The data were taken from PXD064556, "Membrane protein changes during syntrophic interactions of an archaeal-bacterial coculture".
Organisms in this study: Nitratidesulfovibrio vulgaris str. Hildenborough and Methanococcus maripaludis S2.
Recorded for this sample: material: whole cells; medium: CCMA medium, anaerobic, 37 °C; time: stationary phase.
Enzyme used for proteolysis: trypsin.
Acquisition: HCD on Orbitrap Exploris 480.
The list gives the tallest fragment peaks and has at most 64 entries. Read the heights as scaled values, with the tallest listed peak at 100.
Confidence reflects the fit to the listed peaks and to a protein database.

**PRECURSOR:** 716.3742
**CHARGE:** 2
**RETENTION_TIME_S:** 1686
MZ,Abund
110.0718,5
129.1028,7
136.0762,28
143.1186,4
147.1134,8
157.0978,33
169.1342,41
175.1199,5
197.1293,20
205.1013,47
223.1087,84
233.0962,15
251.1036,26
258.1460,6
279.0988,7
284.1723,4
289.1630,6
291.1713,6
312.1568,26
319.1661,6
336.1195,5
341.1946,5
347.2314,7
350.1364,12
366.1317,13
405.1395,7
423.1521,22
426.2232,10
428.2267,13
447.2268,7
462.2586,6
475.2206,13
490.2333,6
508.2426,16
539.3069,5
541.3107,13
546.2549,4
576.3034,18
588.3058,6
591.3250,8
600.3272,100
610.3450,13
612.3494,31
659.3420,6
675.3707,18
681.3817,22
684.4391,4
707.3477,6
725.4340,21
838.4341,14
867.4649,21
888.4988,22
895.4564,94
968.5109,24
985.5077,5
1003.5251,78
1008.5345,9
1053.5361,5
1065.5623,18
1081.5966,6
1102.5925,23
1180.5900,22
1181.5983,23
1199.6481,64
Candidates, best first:
1. TMPVDYLALSGHK (confident)
PTMs: none
Explained intensity: 45%
Bonds covered: 11 of 12
Precursor neutral mass: 1430.734 Da
Stretches of unproven order: T1-M2
Peak labels:
  147.11 y1
  284.17 y2
  341.19 y3
  428.23 y4
  541.31 y5
  612.35 y6
  725.43 y7
  888.50 y8
  1003.53 y9
  1102.59 y10
  1199.65 y11
  600.33 y11^2
  233.10 b2
  129.10 y1-H2O
  985.51 y9-H2O
  591.33 y11-H2O^2
  205.10 a2
  258.15 internal LSG
  312.16 internal PVD
  475.22 internal PVDY
  588.31 internal PVDYL
  659.34 internal PVDYLA
  110.07 immonium H
  136.08 immonium Y